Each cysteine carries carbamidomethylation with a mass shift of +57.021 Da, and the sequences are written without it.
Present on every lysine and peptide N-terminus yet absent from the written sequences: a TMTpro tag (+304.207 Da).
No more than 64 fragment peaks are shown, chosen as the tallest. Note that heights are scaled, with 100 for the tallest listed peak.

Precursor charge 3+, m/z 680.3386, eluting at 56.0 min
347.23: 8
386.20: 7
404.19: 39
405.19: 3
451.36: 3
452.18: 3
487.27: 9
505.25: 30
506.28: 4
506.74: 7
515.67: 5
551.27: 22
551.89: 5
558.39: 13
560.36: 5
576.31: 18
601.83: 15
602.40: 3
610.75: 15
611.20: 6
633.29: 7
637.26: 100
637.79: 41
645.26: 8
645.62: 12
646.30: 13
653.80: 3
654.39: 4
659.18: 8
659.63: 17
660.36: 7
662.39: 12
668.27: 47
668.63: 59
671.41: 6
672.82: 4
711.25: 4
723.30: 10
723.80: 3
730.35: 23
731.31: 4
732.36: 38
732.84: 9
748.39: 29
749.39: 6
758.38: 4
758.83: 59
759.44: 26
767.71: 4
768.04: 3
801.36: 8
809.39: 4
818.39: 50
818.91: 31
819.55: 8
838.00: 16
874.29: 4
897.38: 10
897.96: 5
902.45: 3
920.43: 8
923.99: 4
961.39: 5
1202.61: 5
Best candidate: FSGDYSSATAATATGTAR
Confidence: near certain
Mods: only the fixed ones; Molecular formula: C80[13C]7H136N22[15N]2O32; Calculated monoisotopic mass: 2037.9928 Da; Precursor error: +0.6 ppm; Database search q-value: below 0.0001
Peak annotations:
347.23: 8 "y3"
386.20: 7 "y4-H2O"
404.19: 39 "y4"
405.19: 3 "y4 iso1"
451.36: 3 "unassigned"
452.18: 3 "unassigned"
487.27: 9 "y5-H2O or y11-H2O²⁺"
505.25: 30 "y5"
506.28: 4 "y5 iso1"
506.74: 7 "unassigned"
515.67: 5 "unassigned"
551.27: 22 "unassigned"
551.89: 5 "unassigned"
558.39: 13 "y6-H2O"
560.36: 5 "unassigned"
576.31: 18 "y6"
601.83: 15 "b9-H2O²⁺"
602.40: 3 "unassigned"
610.75: 15 "b9²⁺"
611.20: 6 "unassigned"
633.29: 7 "unassigned"
637.26: 100 "b10-H2O²⁺"
637.79: 41 "unassigned"
645.26: 8 "unassigned"
645.62: 12 "unassigned"
646.30: 13 "b10²⁺"
653.80: 3 "unassigned"
654.39: 4 "unassigned"
659.18: 8 "unassigned"
659.63: 17 "unassigned"
660.36: 7 "unassigned"
662.39: 12 "unassigned"
668.27: 47 "unassigned"
668.63: 59 "unassigned"
671.41: 6 "unassigned"
672.82: 4 "b11-H2O²⁺"
711.25: 4 "b4"
723.30: 10 "b12-H2O²⁺"
723.80: 3 "unassigned"
730.35: 23 "y8-H2O"
731.31: 4 "unassigned"
732.36: 38 "b12²⁺"
732.84: 9 "unassigned"
748.39: 29 "y8"
749.39: 6 "y8 iso1"
758.38: 4 "unassigned"
758.83: 59 "b13-H2O²⁺"
759.44: 26 "unassigned"
767.71: 4 "unassigned"
768.04: 3 "b13²⁺"
801.36: 8 "y9-H2O"
809.39: 4 "b14-H2O²⁺"
818.39: 50 "b14²⁺"
818.91: 31 "unassigned"
819.55: 8 "unassigned"
838.00: 16 "b15-H2O²⁺"
874.29: 4 "b5"
897.38: 10 "b16²⁺"
897.96: 5 "unassigned"
902.45: 3 "unassigned"
920.43: 8 "y10"
923.99: 4 "unassigned"
961.39: 5 "b6"
1202.61: 5 "b9-H2O"

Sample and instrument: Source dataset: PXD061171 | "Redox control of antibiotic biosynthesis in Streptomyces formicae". Organism: Streptomyces formicae. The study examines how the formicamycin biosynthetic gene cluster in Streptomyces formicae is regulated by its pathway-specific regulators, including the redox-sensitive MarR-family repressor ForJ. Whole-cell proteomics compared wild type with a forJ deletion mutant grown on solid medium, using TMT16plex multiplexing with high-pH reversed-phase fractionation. Conditions of this sample: material: whole-cell biomass; medium: SFM agar; time: 5 days growth. Peptides were produced with trypsin as the protease. For these measurements the instrument was Orbitrap Eclipse and fragmentation was done by CID. Expect fragment mass errors of up to 0.5 m/z.